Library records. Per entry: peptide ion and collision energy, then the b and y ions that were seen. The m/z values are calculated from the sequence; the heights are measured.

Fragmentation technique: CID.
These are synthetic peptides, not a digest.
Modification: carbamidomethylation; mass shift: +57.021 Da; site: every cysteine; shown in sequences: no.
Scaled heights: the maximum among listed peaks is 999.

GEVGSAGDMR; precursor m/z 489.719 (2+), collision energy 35
175.119 50 y1
187.071 200 b2
286.140 190 b3
306.159 170 y2
318.642 30 y6++
343.161 110 b4
347.153 20 y7++
396.687 999 y8++
421.186 90 y3
430.193 150 b5
461.208 180 y9++
478.208 609 y4
501.230 140 b6
549.245 290 y5
558.252 70 b7
636.277 230 y6
673.279 60 b8
693.298 699 y7
792.367 250 y8
804.319 30 b9

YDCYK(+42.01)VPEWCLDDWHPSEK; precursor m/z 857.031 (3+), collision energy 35
276.155 10 y2
279.098 20 b2
363.187 20 y3
386.652 10 b5++
392.193 30 y6++
439.128 120 b3
449.706 20 y7++
460.240 310 y4
563.762 20 y9++
597.299 80 y5
602.192 60 b4
642.274 10 b9++
643.777 50 y10++
722.289 10 b10++
736.817 210 y11++
772.297 190 b5
783.378 180 y6
801.338 250 y12++
836.345 30 b12++
849.865 350 y13++
871.365 200 b6
898.405 90 y7
899.399 999 y14++
984.451 569 y15++
1013.432 100 y8
1055.427 80 b15++
1065.983 500 y16++
1097.461 20 b8
1126.516 60 y9
1145.998 250 y17++
1147.469 80 b17++
1203.512 80 y18++
1211.991 30 b18++
1283.540 20 b9
1286.547 50 y10
1443.571 10 b10
1472.626 20 y11
1671.682 10 b12
1698.722 40 y13
1786.709 10 b13

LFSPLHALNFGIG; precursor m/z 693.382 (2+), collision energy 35
246.145 20 y3
261.160 40 b2
348.192 50 b3
393.213 70 y4
497.279 10 b9++
507.256 60 y5
519.790 20 y10++
558.329 130 b5
563.306 110 y11++
570.814 60 b10++
599.324 340 b11++
620.340 60 y6
636.840 30 y12++
655.866 999 b12++
766.425 80 b7
828.436 30 y8
879.509 180 b8
993.552 180 b9
1038.573 130 y10
1125.605 160 y11
1140.620 180 b10
1197.641 210 b11

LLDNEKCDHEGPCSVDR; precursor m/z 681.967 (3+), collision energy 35
227.175 30 b2
342.202 20 b3
367.169 20 y6++
476.246 20 y4
528.730 50 y9++
563.253 10 b9++
586.243 20 y10++
627.775 40 b10++
636.277 10 y5
656.285 30 b11++
666.259 60 y11++
713.383 20 b6
733.330 30 y6
784.827 10 b13++
790.351 80 y7
851.849 80 y14++
909.362 999 y15++
919.394 30 y8
935.391 20 b16++
965.905 50 y16++
988.440 10 b8
1056.453 10 y9

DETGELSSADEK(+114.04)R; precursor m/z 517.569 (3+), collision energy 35
175.119 10 y1
209.132 10 y2++
245.077 130 b2
331.167 20 y4++
346.124 30 b3
366.685 20 y5++
410.201 30 y6++
417.257 20 y2
453.717 40 y7++
510.259 50 y8++
546.299 20 y3
574.781 30 y9++
603.291 260 y10++
645.273 40 b6
653.815 999 y11++
661.326 50 y4
732.363 10 y5

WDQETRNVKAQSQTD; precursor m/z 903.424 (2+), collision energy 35
302.114 20 b2
363.151 20 y3
450.183 70 y4
559.215 40 b4
578.242 60 y5
579.289 30 b9++
614.807 80 b10++
624.321 90 y11++
649.279 140 y6
660.262 20 b5
678.836 160 b11++
688.842 10 y12++
722.352 80 b12++
752.871 959 y13++
777.374 480 y7
786.382 170 b13++
810.385 120 y14++
816.363 150 b6
836.906 300 b14++
876.442 140 y8
930.406 120 b7
990.485 60 y9
1029.475 669 b8
1146.586 40 y10
1157.570 999 b9
1228.607 440 b10
1247.634 120 y11
1356.666 350 b11
1376.676 40 y12
1443.698 50 b12

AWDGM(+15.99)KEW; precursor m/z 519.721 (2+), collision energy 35
205.097 220 y1
258.124 470 b2
333.649 20 y5++
334.140 20 y2
373.151 150 b3
391.163 20 y6++
417.676 70 b7++
430.172 30 b4
462.235 80 y3
484.203 150 y7++
577.208 50 b5
609.270 30 y4
666.292 290 y5
705.302 30 b6
781.319 999 y6
834.345 500 b7

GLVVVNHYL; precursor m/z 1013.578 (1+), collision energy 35
369.250 10 b4
432.224 120 y3
468.318 30 b5
546.267 140 y4
582.361 10 b6
645.336 90 y5
719.420 450 b7
744.404 130 y6
843.472 40 y7
882.483 999 b8

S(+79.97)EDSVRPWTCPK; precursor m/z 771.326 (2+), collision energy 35
244.166 110 y2
297.048 20 b2
377.642 20 b6++
394.692 20 y6++
404.196 60 y3
412.075 40 b3
426.168 20 b7++
472.742 170 y7++
499.107 40 b4
505.244 140 y4
522.276 50 y8++
565.792 999 y9++
569.732 20 b9++
598.176 50 b5
623.306 589 y10++
649.747 40 b10++
687.827 659 y11++
691.323 230 y5
698.274 40 b11++
754.277 589 b6
788.376 390 y6
851.329 30 b7
944.477 220 y7
1037.409 60 b8
1043.546 20 y8
1130.578 50 y9
1138.456 40 b9
1298.487 110 b10

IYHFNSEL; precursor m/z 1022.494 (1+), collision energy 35
414.214 320 b3
462.219 10 y4
561.282 240 b4
609.288 40 y5
675.325 350 b5
746.347 799 y6
762.357 340 b6
891.400 999 b7
909.410 170 y7